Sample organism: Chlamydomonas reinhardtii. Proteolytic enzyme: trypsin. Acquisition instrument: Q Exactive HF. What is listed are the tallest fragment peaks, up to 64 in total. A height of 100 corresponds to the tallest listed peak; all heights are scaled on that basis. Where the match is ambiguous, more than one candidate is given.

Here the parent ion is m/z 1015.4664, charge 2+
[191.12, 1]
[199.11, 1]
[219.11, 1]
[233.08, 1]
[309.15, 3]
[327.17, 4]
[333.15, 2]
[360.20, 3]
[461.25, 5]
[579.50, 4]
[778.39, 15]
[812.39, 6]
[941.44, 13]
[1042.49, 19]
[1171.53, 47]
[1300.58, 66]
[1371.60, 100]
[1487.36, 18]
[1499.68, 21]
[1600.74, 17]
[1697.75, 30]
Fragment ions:
- a2, 191.12
- PT internal, 199.11
- b2, 219.11
- PTQ-H2O internal, 309.15
- PTQ internal, 327.17
- b3, 333.15
- y3, 360.20
- y4, 461.25
- y7, 778.39
- y8, 941.44
- y9, 1042.49
- y10, 1171.53
- y11, 1300.58
- y12, 1371.60
- y13, 1499.68
- y14, 1600.74
- y15, 1697.75
Sequence: AFNPTQAEETYSMVTANR 0.99
Elemental formula: C86H132N24O31S; Precursor mass error: -1.4 ppm; Backbone bonds with an ion: 12 of 17; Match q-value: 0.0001; Taxon: Chlamydomonas reinhardtii; Measured neutral mass: 2028.918 Da